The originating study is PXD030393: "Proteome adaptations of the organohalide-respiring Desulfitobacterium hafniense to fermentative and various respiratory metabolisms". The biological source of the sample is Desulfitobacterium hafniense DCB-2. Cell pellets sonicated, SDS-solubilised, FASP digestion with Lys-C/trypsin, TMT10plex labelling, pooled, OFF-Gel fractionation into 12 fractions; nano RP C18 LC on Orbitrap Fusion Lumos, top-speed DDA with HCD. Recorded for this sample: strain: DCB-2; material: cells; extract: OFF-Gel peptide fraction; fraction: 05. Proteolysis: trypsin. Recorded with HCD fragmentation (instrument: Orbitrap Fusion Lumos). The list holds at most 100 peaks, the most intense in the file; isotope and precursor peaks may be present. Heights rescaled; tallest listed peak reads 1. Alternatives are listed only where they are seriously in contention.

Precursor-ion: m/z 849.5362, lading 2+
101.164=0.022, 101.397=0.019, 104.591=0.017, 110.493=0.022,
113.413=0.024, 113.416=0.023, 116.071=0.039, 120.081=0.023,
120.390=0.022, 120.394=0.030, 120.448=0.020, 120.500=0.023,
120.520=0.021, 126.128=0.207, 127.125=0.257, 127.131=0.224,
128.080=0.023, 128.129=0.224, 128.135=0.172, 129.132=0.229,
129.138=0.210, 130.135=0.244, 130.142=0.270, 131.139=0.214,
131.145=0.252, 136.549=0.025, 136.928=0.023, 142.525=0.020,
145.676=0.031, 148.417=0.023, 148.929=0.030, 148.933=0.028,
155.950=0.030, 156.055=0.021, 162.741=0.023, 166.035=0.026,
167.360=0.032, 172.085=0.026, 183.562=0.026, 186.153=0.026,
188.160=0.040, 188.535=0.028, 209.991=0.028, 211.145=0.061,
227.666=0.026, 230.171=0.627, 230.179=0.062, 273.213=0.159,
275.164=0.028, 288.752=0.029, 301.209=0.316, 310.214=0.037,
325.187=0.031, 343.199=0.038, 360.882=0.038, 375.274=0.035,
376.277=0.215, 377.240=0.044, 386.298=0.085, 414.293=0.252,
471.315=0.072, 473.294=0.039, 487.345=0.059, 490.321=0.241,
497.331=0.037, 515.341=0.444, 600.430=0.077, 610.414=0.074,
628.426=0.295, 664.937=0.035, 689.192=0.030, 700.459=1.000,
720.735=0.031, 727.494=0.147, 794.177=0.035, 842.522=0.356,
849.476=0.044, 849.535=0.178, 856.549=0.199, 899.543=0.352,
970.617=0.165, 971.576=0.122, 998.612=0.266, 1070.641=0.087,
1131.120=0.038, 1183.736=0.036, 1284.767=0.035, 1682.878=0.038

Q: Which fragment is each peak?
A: 126.13 [tag reporter] | 127.13 [tag reporter] | 127.13 [tag reporter] | 128.13 [tag reporter] | 128.14 [tag reporter] | 129.13 [tag reporter] | 129.14 [tag reporter] | 130.14 [tag reporter] | 130.14 [tag reporter] | 131.14 [tag reporter] | 131.15 [tag reporter] | 211.15 [int. PI] | 230.17 [cleaved tag] | 273.21 [a1] | 301.21 [b1] | 310.21 [int. VPI] | 325.19 [int. PIN] | 376.28 [y1] | 386.30 [a2] | 414.29 [b2] | 473.29 [y2-17] | 487.35 [a3] | 490.32 [y2] | 497.33 [b3-18] | 515.34 [b3] | 600.43 [a4] | 610.41 [b4-18] | 628.43 [b4] | 700.46 [y4] | 727.49 [b5] | 842.52 [b6] | 849.54 [prec^2] | 856.55 [y6] | 899.54 [b7] | 970.62 [a8] | 971.58 [y7] | 998.61 [b8] | 1070.64 [y8] | 1183.74 [y9] | 1284.77 [y10]

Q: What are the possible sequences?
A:
1. [TMT6plex]-ALTLVDGVPINK[TMT6plex] | 99%